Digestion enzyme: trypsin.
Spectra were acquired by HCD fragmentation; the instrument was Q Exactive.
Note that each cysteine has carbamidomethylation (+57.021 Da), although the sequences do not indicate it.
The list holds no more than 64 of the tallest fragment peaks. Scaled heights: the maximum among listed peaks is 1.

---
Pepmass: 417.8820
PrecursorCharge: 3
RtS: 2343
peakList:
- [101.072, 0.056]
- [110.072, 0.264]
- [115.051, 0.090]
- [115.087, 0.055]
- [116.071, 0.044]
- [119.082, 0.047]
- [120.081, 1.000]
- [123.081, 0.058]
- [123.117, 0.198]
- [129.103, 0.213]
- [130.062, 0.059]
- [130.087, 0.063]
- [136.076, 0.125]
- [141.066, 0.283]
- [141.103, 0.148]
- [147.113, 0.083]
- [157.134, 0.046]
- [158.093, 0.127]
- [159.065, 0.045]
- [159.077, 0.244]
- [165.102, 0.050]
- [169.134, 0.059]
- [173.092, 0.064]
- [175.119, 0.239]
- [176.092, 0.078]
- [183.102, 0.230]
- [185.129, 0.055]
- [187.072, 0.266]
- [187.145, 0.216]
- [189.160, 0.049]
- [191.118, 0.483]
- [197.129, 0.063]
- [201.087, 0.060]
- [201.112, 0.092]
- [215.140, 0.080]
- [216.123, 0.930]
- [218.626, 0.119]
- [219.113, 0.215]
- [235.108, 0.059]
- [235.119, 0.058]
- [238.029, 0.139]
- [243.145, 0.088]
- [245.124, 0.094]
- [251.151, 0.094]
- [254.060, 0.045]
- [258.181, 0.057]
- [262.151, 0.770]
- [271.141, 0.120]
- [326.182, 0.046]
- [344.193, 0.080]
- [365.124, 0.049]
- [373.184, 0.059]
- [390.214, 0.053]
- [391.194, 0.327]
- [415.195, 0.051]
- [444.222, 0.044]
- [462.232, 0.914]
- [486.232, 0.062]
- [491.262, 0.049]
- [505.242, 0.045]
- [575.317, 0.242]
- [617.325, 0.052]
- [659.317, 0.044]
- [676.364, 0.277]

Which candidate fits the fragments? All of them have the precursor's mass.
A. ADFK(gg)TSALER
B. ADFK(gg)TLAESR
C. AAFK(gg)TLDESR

Select B (ADFK(gg)TLAESR). Count of matched b and y ions: 4 for A, 7 for B and 3 for C.

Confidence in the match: 0.99
Ions assigned:
- 120.08: imm(F)
- 462.23: y4
- 262.15: y2
- 391.19: y3
- 676.36: y6
- 187.07: b2
- 159.08: a2
- 575.32: y5
- 175.12: y1
- 187.15: internal-TL-28
- 158.09: y1-17
- 245.12: y2-17
- 215.14: internal-TL
- 344.19: internal-K(gg)T
- 173.09: internal-AE-28
- 197.13: internal-TL-18
- 201.09: internal-AE
- 373.18: y3-18
- 185.13: internal-LA
- 390.21: internal-FK(gg)
- 491.26: internal-FK(gg)T
- 157.13: internal-LA-28
- 326.18: internal-K(gg)T-18
- 505.24: internal-DFK(gg)
- 444.22: y4-18
- 659.32: b5-18